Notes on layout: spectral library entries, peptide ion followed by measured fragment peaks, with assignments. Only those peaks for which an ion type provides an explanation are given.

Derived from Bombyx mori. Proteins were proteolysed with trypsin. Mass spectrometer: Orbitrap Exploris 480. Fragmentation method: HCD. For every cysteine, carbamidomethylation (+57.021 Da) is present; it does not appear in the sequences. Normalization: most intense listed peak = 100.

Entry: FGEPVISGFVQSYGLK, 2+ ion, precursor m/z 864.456
```
169.134,69 <int(PV-CO)>
177.103,10 <a2>
187.072,4 <int(GE)>
197.129,71 <int(PV)>
201.125,3 <int(IS)>
205.098,32 <b2>
209.092,2 <int(EP-H2O)>
227.104,12 <int(EP)>
260.199,3 <y2>
284.125,11 <int(GEP)>
292.130,6 <int(SGF)>
306.145,3 <a3>
308.125,2 <int(SYG)>
310.213,18 <int(PVI)>
317.219,11 <y3>
326.173,3 <int(EPV)>
334.140,18 <b3>
383.195,3 <int(GEPV)>
391.199,6 <int(SGFV)>
397.246,6 <int(PVIS)>
431.191,8 <b4>
480.285,13 <y4>
530.261,14 <b5>
567.315,22 <y5>
601.336,5 <int(PVISGF)>
643.344,5 <b6>
677.364,3 <y6-H2O>
678.352,7 <y6-NH3>
695.375,18 <y6>
697.888,10 <y13++>
794.444,16 <y7>
941.516,11 <y8>
998.533,41 <y9>
1067.559,4 <y10-H2O>
1068.545,3 <y10-NH3>
1085.567,100 <y10>
1180.633,3 <y11-H2O>
1198.650,72 <y11>
1297.720,13 <y12>
1394.776,20 <y13>
```
Confidence: 0.99

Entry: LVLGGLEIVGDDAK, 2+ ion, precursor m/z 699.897
```
147.113,16 <y1>
185.165,100 <a2>
213.160,60 <b2>
218.151,11 <y2>
228.135,17 <int(LGG)>
300.157,6 <int(GLE)>
327.204,4 <int(VLGG)>
333.178,8 <y3>
341.220,6 <int(LGGL)>
357.180,8 <int(GGLE)>
448.203,5 <y4>
505.226,31 <y5>
604.295,33 <y6>
717.380,20 <y7>
828.410,5 <y8-H2O>
846.424,24 <y8>
959.513,7 <y9>
1016.529,16 <y10>
1073.552,47 <y11>
1186.637,38 <y12>
```
Confidence: 0.99

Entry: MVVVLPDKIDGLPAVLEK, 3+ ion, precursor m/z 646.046
```
169.098,4 <int(PA)>
171.150,21 <int(VV-CO)>
185.165,9 <int(VL-CO)>
199.145,34 <int(VV)>
203.122,100 <a2>
213.088,8 <int(PD)>
213.161,4 <int(VL)>
231.117,65 <b2>
244.131,5 <int(DK)>
258.145,8 <y2-H2O>
268.168,7 <int(GLP)>
276.157,9 <y2>
298.214,6 <int(VVV)>
312.229,5 <int(VVL)>
330.186,30 <b3>
341.183,24 <int(PDK)>
381.254,3 <int(LPAV)>
389.241,13 <y3>
401.261,3 <a4>
429.254,6 <b4>
454.271,15 <int(LPDK)>
488.311,6 <y4>
559.346,3 <y5>
569.296,9 <int(PDKID)>
591.858,9 <y11++>
626.313,3 <int(PDKIDG)>
656.401,24 <y6>
688.893,4 <y13-H2O++>
697.901,33 <y13++>
745.446,3 <y14-H2O++>
754.444,17 <y14++>
803.980,4 <y15++>
826.505,19 <y8>
853.520,8 <y16++>
941.533,47 <y9>
1054.621,18 <y10>
1182.717,4 <y11>
1297.740,5 <y12>
1394.807,15 <y13>
```
Confidence: 0.99

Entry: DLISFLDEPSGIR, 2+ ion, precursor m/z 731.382
```
175.119,25 <y1>
201.124,100 <a2>
207.113,10 <int(SF-CO)>
229.119,77 <b2>
233.165,6 <int(FL-CO)>
235.108,8 <int(SF)>
261.160,4 <int(FL)>
330.183,7 <int(ISF-H2O)>
342.205,14 <b3>
345.227,5 <y3>
348.194,5 <int(ISF)>
376.190,4 <int(FLD)>
411.225,16 <b4-H2O>
429.235,8 <b4>
463.222,6 <int(SFLD)>
512.288,10 <y5-NH3>
529.311,49 <y5>
558.296,6 <b5-H2O>
640.346,6 <y6-H2O>
658.354,48 <y6>
773.381,51 <y7>
886.466,52 <y8>
1033.535,34 <y9>
1120.568,89 <y10>
1233.650,10 <y11>
```
Confidence: 0.99

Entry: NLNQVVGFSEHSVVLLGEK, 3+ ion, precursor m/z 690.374
```
200.140,100 <a2>
210.125,5 <b2-H2O>
211.108,7 <b2-NH3>
228.135,35 <b2>
243.110,37 <int(NQ)>
325.150,12 <b3-NH3>
333.178,25 <y3>
342.179,28 <b3>
428.252,57 <y4-H2O>
446.261,13 <y4>
470.238,7 <b4>
491.291,10 <y9++>
559.349,12 <y5>
599.329,7 <y11++>
672.862,6 <y12++>
701.373,33 <y13++>
750.909,30 <y14++>
757.490,7 <y7>
800.439,15 <y15++>
855.969,9 <y16-NH3++>
921.492,6 <y17++>
942.472,6 <b9-NH3>
981.583,12 <y9>
1197.660,14 <y11>
1401.742,23 <y13>
1500.808,11 <y14>
```
Confidence: 0.99